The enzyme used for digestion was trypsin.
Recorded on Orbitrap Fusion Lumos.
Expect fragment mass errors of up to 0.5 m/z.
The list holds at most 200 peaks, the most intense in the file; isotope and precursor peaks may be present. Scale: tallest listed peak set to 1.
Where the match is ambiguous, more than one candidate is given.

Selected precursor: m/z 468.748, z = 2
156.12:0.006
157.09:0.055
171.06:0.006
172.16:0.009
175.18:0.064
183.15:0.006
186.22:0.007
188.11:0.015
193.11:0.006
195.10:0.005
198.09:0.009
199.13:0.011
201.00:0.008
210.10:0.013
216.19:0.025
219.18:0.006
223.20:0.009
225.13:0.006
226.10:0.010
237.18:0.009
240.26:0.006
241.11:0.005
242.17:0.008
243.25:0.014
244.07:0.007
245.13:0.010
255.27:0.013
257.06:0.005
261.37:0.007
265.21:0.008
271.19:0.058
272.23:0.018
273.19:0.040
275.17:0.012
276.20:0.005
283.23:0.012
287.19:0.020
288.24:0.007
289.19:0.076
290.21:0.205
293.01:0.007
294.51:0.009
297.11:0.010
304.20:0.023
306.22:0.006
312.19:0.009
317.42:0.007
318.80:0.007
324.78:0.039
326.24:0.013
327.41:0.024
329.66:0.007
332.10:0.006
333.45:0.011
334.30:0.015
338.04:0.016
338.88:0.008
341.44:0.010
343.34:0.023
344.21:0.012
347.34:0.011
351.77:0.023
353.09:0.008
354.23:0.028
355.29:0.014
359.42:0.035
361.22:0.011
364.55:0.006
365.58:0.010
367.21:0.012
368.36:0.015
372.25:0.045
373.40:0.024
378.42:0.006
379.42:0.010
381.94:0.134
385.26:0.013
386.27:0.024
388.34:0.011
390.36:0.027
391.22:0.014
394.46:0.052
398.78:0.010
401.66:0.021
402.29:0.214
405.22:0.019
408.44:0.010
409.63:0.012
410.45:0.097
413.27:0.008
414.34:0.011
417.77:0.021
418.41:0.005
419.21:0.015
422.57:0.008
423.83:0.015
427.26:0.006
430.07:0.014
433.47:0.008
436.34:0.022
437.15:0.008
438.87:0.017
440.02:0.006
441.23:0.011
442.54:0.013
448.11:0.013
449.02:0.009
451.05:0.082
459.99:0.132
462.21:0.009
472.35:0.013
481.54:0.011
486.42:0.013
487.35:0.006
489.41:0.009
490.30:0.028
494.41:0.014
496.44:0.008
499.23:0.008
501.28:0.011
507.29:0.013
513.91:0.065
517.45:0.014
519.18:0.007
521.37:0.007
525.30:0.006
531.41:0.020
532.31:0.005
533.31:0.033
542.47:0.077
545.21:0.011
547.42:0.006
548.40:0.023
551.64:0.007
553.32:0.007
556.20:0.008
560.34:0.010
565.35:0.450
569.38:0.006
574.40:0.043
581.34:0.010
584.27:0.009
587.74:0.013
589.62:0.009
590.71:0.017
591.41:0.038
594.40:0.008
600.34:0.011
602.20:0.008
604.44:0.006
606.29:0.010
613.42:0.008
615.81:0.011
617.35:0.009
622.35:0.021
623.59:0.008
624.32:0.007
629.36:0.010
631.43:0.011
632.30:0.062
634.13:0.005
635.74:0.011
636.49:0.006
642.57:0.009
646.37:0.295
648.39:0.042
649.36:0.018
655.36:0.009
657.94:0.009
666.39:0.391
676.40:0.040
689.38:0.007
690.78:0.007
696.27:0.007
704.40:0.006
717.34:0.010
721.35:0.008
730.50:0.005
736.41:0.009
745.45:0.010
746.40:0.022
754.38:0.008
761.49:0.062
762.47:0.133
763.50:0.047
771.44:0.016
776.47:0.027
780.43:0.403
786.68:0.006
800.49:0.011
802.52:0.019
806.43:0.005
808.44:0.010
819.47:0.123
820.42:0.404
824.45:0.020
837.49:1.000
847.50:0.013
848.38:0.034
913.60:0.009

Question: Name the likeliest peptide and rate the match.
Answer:
- VGNTYINR	99%

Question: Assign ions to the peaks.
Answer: {"175.18": "y1", "289.19": "y2", "402.29": "y3", "565.35": "y4", "666.39": "y5", "780.43": "y6", "837.49": "y7", "157.09": "b2", "372.25": "b4", "548.40": "y4-17", "381.94": "y6-18^2", "819.47": "y7-18", "820.42": "y7-17", "410.45": "y7-18^2", "354.23": "b4-18", "762.47": "b7 or y6-18", "459.99": "p-18^2"}

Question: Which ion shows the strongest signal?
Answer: The identity of the m/z 837.49 peak is y7: the last 7 residues (GNTYINR), charge 1+.